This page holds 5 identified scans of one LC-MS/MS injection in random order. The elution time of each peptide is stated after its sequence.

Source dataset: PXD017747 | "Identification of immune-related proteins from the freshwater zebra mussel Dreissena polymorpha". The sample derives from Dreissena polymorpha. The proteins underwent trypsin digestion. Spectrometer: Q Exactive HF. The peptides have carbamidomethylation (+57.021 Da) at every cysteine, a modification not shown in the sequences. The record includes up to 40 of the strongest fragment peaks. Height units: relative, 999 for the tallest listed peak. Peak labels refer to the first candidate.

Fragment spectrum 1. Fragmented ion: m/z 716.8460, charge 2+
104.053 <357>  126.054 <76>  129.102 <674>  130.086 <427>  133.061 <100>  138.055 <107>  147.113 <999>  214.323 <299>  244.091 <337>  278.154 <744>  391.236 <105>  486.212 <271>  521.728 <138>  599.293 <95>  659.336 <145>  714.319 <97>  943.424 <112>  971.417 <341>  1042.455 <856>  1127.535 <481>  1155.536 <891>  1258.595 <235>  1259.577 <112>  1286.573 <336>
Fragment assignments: 104.053 -> imm(M), 129.102 -> y1-H2O, 130.086 -> y1-NH3, 147.113 -> y1, 244.091 -> b2, 278.154 -> y2, 391.236 -> y3, 486.212 -> b8++, 521.728 -> b9++, 599.293 -> b5, 659.336 -> y11++, 714.319 -> b6, 943.424 -> a8, 971.417 -> b8, 1042.455 -> b9, 1155.536 -> b10, 1286.573 -> b11
Hits: {"DQAQRDQEALMK": "near certain, 99%"}
Eluted at 27.5 min

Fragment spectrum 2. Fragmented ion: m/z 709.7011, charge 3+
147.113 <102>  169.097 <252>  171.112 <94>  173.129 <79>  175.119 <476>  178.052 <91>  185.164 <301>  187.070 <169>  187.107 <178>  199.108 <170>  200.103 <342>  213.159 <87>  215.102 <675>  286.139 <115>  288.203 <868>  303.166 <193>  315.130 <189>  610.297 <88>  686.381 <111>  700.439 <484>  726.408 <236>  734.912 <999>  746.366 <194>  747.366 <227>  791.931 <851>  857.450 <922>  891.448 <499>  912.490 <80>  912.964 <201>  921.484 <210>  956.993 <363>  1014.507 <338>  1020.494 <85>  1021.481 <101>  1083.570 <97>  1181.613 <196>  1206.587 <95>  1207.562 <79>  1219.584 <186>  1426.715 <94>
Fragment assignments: 171.112 -> internal AV, 175.119 -> y1, 187.070 -> internal DA, 187.107 -> a2, 199.108 -> internal PT, 200.103 -> internal AQ, 215.102 -> b2, 286.139 -> b3, 288.203 -> y2, 315.130 -> internal DAQ, 686.381 -> y12++, 700.439 -> y6, 734.912 -> y13++, 791.931 -> y14++, 857.450 -> y15++, 912.964 -> y16-NH3++, 921.484 -> y16++, 956.993 -> y17++, 1014.507 -> y18++, 1083.570 -> y9-NH3
Hits: {"VDAQMNPTAVERDGILEIR": "near certain, 99%"}
Eluted at 66.8 min

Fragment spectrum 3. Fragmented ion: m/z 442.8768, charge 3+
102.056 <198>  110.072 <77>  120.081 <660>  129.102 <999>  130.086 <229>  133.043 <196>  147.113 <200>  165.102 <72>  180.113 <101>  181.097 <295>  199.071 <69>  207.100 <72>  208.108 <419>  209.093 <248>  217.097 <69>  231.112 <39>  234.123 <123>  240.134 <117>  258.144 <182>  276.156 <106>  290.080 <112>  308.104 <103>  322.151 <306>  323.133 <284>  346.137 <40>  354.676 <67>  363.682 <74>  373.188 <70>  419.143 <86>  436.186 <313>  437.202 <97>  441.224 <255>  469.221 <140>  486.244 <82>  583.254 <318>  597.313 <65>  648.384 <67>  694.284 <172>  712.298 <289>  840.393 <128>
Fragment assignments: 102.056 -> imm(E), 120.081 -> imm(F), 129.102 -> y1-H2O, 130.086 -> y1-NH3, 133.043 -> imm(C(cam)), 147.113 -> y1, 208.108 -> b2-H2O, 209.093 -> b2-NH3, 258.144 -> y2-H2O, 276.156 -> y2, 290.080 -> internal CE, 308.104 -> internal FC, 322.151 -> b3-H2O, 323.133 -> b3-NH3, 363.682 -> b6-H2O++, 436.186 -> y3, 437.202 -> precursor-NH3+++, 469.221 -> b4-H2O, 583.254 -> y4, 597.313 -> b5-H2O, 694.284 -> y5-H2O, 712.298 -> y5, 840.393 -> y6
Hits: {"QPNFKEFCEK": "near certain, 99%"}
Eluted at 36.1 min

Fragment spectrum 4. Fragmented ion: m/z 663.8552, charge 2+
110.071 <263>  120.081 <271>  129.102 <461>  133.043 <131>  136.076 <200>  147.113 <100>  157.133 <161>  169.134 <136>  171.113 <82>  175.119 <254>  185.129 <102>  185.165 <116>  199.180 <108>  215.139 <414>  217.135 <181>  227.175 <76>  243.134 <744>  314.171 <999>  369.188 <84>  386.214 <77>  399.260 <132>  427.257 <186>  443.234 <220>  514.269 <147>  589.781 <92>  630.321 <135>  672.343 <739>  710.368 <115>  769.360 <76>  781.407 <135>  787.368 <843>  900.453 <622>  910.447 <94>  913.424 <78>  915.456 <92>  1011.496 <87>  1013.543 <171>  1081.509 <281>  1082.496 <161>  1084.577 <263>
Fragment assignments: 157.133 -> internal AL-CO, 175.119 -> y1, 185.129 -> internal AL, 199.180 -> internal LI-CO, 215.139 -> a2, 227.175 -> internal LI, 243.134 -> b2, 314.171 -> b3, 369.188 -> y4-NH3, 386.214 -> y4, 399.260 -> a4, 427.257 -> b4, 443.234 -> y5, 514.269 -> y6, 672.343 -> y8, 769.360 -> y9-H2O, 787.368 -> y9, 900.453 -> y10, 1013.543 -> y11, 1084.577 -> y12
Hits: {"LEALIDGTAGPGGR": "near certain, 99%"}
Eluted at 52.5 min

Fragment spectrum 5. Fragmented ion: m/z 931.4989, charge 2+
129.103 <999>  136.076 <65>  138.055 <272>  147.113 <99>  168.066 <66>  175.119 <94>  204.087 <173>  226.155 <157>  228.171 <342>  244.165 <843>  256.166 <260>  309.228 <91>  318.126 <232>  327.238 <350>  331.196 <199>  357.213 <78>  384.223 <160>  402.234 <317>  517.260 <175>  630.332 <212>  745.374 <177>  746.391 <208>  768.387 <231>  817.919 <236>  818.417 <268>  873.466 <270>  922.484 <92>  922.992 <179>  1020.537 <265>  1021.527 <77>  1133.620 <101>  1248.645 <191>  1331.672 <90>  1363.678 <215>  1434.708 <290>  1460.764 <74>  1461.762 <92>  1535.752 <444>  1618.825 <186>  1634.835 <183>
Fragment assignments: 129.103 -> y1-H2O, 147.113 -> y1, 226.155 -> y2-H2O, 228.171 -> b2, 244.165 -> y2, 309.228 -> b3-H2O, 327.238 -> b3, 331.196 -> y3, 357.213 -> internal KDI, 384.223 -> y4-H2O, 402.234 -> y4, 517.260 -> y5, 745.374 -> y7, 768.387 -> y14++, 817.919 -> y15++, 818.417 -> y15++ iso1, 873.466 -> y8, 922.484 -> precursor-H2O++, 922.992 -> precursor-NH3++, 1020.537 -> y9, 1133.620 -> y10, 1248.645 -> y11, 1363.678 -> y12, 1434.708 -> y13, 1460.764 -> b13, 1461.762 -> b13 iso1, 1535.752 -> y14, 1618.825 -> b15, 1634.835 -> y15
Hits: {"VKVTADDLFKDIDASPK": "near certain, 99%"}
Eluted at 62.3 min